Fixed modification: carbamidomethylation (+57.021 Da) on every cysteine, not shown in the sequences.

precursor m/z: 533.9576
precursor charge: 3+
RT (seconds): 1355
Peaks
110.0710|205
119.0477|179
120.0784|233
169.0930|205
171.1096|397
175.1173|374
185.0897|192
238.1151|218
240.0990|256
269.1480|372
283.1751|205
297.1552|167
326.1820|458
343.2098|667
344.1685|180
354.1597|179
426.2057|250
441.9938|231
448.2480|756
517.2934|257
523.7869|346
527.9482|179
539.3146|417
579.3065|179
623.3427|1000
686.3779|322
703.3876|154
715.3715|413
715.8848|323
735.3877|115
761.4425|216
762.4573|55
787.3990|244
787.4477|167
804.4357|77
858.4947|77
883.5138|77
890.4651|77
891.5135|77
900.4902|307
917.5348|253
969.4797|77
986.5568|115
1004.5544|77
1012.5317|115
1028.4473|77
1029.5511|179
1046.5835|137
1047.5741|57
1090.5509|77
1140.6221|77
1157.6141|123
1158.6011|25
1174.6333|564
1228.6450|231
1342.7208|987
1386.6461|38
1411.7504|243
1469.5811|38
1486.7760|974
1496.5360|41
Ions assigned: y1 at 175.1173 | y3 at 343.2098 | y6 at 703.3876 | y7 at 804.4357 | y8 at 917.5348 | y9 at 1046.5835 | y9(2+) at 523.7869 | y10 at 1174.6333 | y11(2+) at 623.3427 | y12 at 1342.7208 | y12(3+) at 448.2480 | y13(2+) at 715.3715 | y14 at 1486.7760 | b2 at 171.1096 | y3-NH3 at 326.1820 | y5-NH3 at 539.3146 | y6-NH3 at 686.3779 | y8-NH3 at 900.4902 | y9-NH3 at 1029.5511 | y10-NH3 at 1157.6141 | y10-NH3(2+) at 579.3065 | y11-NH3 at 1228.6450 | y13-H2O at 1411.7504 | y14-NH3(2+) at 735.3877 | prec-H2O(3+) at 527.9482 | internal-PAQ at 297.1552 | imm. F at 120.0784
Assignment: LGSPAQELTFGRPAR (prob. 0.99)
Modifications: none; Molecular formula: C70H114N22O21; Theoretical neutral mass: 1598.8529 Da; Intensity explained: 67%; Stretches of unproven order: F10-R12, P13-A14

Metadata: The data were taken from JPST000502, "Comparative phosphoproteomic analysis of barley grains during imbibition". Embryos from imbibed half-grains were extracted in 8 M urea, digested with Lys-C and trypsin, and SDB-XC desalted. Phosphopeptides were enriched by HAMMOC titania tips and analysed by LC-MS/MS on a TripleTOF 5600. Sample conditions: organism: Hordeum vulgare; strain: Golden Promise; material: embryo; extract: phosphopeptide enrichment (HAMMOC, titania). The sample was digested using trypsin. The mass spectrometer was TripleTOF 5600.